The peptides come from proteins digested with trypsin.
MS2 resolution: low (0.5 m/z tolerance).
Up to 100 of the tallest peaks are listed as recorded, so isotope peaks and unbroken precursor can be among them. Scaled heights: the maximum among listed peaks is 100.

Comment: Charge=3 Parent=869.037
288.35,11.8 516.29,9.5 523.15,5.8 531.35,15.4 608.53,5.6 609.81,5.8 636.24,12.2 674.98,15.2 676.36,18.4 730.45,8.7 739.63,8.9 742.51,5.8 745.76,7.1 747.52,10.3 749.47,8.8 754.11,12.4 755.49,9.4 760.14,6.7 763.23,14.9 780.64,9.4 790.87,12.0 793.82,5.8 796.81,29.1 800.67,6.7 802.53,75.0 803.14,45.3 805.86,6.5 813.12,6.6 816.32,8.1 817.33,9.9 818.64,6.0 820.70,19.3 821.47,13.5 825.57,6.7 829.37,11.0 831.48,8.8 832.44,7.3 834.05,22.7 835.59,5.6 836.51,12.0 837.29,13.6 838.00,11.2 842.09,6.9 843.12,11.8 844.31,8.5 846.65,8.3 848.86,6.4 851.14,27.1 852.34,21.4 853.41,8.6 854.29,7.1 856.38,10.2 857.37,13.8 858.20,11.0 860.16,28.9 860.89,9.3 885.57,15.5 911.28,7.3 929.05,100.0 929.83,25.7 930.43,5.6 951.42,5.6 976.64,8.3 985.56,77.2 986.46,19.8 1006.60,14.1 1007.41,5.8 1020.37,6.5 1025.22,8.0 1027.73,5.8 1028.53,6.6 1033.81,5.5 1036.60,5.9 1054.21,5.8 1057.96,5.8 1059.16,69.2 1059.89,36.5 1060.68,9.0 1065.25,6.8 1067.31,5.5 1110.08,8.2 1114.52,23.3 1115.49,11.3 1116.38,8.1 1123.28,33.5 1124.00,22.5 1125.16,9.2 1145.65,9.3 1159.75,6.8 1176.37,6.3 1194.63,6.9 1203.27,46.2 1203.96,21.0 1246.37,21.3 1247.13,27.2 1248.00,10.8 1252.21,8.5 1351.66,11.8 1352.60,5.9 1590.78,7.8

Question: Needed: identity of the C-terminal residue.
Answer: Lysine, K.

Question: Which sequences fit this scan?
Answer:
- ISC[Carbamidomethyl]QFLSEYEGDDGDENEVRDK: 0.99

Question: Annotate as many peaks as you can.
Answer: y9^2 = 531.35; b5 = 636.24; y12^2 = 674.98; y13^2 = 739.63; y6-H2O = 742.51; b6 = 749.47; y20^3 = 802.53; y14^2 = 820.70; y21^3 = 831.48; b7 = 836.51; y15^2 = 885.57; y16^2 = 929.05; y17^2 = 985.56; y18^2 = 1059.16; y19^2 = 1123.28; y10 = 1176.37; y20^2 = 1203.27; y21^2 = 1246.37